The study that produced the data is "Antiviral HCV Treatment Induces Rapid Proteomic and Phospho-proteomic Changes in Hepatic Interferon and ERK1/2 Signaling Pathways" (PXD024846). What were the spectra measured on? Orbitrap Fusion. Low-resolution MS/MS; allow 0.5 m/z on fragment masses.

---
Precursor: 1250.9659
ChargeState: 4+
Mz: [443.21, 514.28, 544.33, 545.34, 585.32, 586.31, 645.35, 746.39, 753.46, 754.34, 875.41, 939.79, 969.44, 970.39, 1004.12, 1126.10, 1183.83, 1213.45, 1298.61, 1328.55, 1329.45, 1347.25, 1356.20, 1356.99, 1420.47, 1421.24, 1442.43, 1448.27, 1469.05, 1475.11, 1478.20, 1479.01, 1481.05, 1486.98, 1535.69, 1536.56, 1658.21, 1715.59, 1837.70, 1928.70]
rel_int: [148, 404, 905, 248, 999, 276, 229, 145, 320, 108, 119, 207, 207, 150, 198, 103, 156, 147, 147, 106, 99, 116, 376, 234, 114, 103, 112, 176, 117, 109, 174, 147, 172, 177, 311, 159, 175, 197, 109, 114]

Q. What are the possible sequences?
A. [+229.1629]-AAAAAPASEDEDDEDDEDDEDDDDDEEDDS[+79.9663]EEEAM[+15.9949]ETTPAK[+229.1629] (confidence 0.95)

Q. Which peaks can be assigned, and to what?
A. [(544.33, "y3+"), (645.35, "y4+"), (746.39, "y5+"), (875.41, "y6+"), (1004.12, "y15++"), (1126.10, "y17++"), (1298.61, "y20++"), (1356.20, "y21++"), (1420.47, "y22++"), (1478.20, "y23++"), (1535.69, "y24++"), (1715.59, "y27++"), (443.21, "b3+"), (514.28, "b4+"), (585.32, "b5+"), (753.46, "b7+"), (969.44, "b9+"), (1213.45, "b11+"), (1328.55, "b12+"), (1469.05, "y23-H2O++"), (1486.98, "y24-H3PO4++"), (545.34, "y3+ isotope"), (586.31, "b5+ isotope"), (754.34, "b7+ isotope"), (970.39, "b9+ isotope"), (1329.45, "b12+ isotope")]

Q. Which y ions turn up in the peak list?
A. y3, y4, y5, y6, y15, y17, y20, y21, y22, y23, y24 and y27.

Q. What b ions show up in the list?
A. b3, b4, b5, b7, b9, b11 and b12.

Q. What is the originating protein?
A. Nucleolin (NCL, P19338), residues 177 to 217.

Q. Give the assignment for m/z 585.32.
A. The signal at m/z 585.32 is annotated b5+: the first 5 residues (AAAAA), charge 1+.